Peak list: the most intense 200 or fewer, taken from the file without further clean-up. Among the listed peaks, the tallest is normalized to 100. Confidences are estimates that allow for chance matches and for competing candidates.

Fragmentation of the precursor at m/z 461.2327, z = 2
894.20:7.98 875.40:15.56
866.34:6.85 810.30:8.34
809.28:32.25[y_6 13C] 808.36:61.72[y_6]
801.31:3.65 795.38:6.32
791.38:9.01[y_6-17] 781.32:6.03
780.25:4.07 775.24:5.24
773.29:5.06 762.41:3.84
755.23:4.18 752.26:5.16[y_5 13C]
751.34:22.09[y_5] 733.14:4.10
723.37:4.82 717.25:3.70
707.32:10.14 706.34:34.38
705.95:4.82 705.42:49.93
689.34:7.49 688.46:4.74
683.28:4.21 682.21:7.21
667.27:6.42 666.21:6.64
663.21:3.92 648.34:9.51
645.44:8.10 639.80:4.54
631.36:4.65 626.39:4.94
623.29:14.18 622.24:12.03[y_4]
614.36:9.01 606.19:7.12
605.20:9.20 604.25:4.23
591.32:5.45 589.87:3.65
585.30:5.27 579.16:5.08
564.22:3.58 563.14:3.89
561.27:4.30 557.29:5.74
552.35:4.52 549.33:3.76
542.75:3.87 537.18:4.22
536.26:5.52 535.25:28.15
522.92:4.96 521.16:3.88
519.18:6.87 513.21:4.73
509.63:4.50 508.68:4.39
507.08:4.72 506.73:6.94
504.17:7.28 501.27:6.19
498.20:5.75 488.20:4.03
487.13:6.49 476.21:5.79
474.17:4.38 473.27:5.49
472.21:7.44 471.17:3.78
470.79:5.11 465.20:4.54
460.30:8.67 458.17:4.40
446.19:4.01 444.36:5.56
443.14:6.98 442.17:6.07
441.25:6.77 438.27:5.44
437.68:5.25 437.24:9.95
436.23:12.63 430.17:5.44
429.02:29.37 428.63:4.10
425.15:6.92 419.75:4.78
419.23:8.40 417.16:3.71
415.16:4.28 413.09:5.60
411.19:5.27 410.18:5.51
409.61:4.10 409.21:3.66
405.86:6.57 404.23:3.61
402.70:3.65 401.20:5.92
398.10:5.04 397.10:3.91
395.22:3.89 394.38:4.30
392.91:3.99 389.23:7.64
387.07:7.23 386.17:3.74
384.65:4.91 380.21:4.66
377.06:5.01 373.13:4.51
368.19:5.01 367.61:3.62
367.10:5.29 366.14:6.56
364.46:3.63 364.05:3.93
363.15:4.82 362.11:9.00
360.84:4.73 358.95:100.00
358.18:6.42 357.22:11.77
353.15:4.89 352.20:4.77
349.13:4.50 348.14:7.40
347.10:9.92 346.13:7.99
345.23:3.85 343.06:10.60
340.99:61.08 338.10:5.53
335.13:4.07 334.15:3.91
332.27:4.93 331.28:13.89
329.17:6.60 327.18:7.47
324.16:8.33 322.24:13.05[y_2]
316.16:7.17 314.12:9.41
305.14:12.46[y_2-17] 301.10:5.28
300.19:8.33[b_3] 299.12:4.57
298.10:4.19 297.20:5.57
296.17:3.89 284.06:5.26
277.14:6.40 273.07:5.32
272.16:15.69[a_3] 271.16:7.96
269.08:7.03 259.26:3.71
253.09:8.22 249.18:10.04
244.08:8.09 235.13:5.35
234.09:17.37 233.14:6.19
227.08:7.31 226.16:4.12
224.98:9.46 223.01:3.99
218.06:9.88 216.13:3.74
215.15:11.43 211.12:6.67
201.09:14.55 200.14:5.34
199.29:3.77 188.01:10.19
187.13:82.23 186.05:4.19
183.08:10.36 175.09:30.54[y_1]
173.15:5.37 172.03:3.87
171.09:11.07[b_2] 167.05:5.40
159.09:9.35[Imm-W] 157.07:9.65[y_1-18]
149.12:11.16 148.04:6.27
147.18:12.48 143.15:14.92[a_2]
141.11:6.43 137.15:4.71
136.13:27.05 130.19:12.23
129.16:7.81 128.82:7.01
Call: LGENWFR, 0.90
Mods: none
Molecular formula: C43H60N12O11
Theoretical neutral mass: 920.4505 Da
Precursor error: +0.4 ppm
Matched intensity: 15%
Bond coverage: 5 of 6
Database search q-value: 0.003
Protein: Toll-Interleukin receptor (Tery_4264, Q10WW3)
Position in protein: 155-161
Species: Trichodesmium erythraeum
Measured neutral mass: 920.451 Da
Order not shown by the fragments: N4-W5

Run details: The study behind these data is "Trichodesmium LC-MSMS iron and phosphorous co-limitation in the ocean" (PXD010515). Material from Trichodesmium erythraeum IMS101 was analysed. Conditions of this sample: strain: IMS101. The sample was digested using trypsin. Instrument for these spectra: Orbitrap Fusion. Fragment m/z values are accurate only to about 0.5.